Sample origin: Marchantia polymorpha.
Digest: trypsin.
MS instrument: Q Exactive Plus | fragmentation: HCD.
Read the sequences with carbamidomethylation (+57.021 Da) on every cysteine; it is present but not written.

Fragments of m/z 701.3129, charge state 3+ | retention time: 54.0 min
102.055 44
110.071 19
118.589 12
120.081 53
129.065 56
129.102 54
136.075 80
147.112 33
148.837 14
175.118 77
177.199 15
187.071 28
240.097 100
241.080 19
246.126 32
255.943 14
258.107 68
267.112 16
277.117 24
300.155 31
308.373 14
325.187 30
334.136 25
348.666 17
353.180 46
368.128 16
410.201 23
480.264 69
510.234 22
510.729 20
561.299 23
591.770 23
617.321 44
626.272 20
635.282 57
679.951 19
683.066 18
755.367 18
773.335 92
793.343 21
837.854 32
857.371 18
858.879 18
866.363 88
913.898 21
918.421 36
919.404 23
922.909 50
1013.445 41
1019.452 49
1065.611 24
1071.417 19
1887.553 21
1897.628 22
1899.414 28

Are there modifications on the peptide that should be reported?
Nope.

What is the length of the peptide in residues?
18 amino acid residues.

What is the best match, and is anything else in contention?
EQLGEFESYTGEDHPAHR [0.99]

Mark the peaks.
175.12 = y1, 480.26 = y4, 617.32 = y5, 918.42 = y8, 1019.45 = y9, 510.23 = y9++, 591.77 = y10++, 635.28 = y11++, 773.34 = y13++, 837.85 = y14++, 866.36 = y15++, 922.91 = y16++, 258.11 = b2, 626.27 = y11-H2O++, 857.37 = y15-H2O++, 913.90 = y16-H2O++, 240.10 = b2-H2O, 241.08 = b2-NH3, 353.18 = b3-H2O, 410.20 = b4-H2O, 102.06 = a1, 187.07 = int GE, 277.12 = int EF, 300.16 = int LGE, 334.14 = int GEF, 110.07 = immonium H, 120.08 = immonium F, 136.08 = immonium Y

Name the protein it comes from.
P-type Ca(2+) transporter (AXG93_2139s1060, A0A176WLQ4), residues 577 to 594.